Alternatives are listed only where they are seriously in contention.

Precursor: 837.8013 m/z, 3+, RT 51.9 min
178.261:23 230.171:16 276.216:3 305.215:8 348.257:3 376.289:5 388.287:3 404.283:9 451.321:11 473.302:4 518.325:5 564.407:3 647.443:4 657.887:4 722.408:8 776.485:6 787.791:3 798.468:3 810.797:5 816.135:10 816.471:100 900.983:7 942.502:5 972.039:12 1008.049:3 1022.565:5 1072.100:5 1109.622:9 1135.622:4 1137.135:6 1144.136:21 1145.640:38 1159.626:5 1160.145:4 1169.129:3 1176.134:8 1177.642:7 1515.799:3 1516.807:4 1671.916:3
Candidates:
1. [TMTpro]-VNVK[TMTpro]NEEIDEM[Oxidation]IK[TMTpro], carrying a sodium ion in place of a proton (+21.982 Da) at an undetermined site	about even
Observed mass: 2510.382 Da
Labelled peaks: 816.471 -> precursor-CH4SO 3+, 451.321 -> y1, 404.283 -> b1, 722.408 -> b7 2+, 305.215 -> cleaved tag, 900.983 -> b10 2+, 776.485 -> y4-CH4SO, 376.289 -> a1, 518.325 -> b2, 647.443 -> y3-CH4SO, 657.887 -> b6 2+, 564.407 -> y2, 1671.916 -> b9

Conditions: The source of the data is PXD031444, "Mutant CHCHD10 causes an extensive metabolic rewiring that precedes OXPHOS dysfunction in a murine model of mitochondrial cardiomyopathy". Organism(s): Mus musculus. Cleaved with trypsin. The spectra come from Orbitrap Fusion Lumos, and fragmentation was by HCD.